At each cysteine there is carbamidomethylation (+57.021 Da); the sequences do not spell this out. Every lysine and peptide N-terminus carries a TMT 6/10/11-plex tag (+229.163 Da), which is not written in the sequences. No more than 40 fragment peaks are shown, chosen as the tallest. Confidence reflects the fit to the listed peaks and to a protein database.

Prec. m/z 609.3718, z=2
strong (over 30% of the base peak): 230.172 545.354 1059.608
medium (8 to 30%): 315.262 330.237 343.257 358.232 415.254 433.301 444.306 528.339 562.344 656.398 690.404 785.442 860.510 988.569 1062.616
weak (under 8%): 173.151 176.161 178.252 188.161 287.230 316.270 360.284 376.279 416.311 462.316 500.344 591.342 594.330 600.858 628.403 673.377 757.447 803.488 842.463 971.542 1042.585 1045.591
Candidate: QGLQEGK
Chance of being right: 0.99
Elemental formula: C47[13C]8H94N12[15N]2O16; Theoretical neutral mass: 1216.7181 Da; Mass error: +9.0 ppm; Matched intensity: 43%; Backbone bonds with an ion: 6 of 6; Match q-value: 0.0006; Stretches of unproven order: none
Interpreted peaks: intact tag = 230.172; a(1) = 330.237; b(1) = 358.232; y(1) = 376.279; b(2) = 415.254; y(2) = 433.301; a(3) = 500.344; b(3) = 528.339; y(3) = 562.344; precursor-NH3++ = 600.858; a(4) = 628.403; b(4) = 656.398; y(4)-NH3 = 673.377; y(4) = 690.404; a(5) = 757.447; b(5) = 785.442; y(5) = 803.488; b(6) = 842.463; y(6) = 860.510

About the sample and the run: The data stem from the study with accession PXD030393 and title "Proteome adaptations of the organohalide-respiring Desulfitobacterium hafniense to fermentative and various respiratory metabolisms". The sample derives from Desulfitobacterium hafniense DCB-2. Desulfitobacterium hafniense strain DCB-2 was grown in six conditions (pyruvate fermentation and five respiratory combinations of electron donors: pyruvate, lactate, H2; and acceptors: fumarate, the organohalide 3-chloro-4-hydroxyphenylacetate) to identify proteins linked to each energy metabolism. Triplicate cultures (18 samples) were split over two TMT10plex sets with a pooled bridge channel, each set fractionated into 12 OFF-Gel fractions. The sample: strain: DCB-2; material: cells; extract: OFF-Gel peptide fraction; fraction: 06. enzyme=trypsin. Data were collected with HCD fragmentation on Orbitrap Fusion Lumos.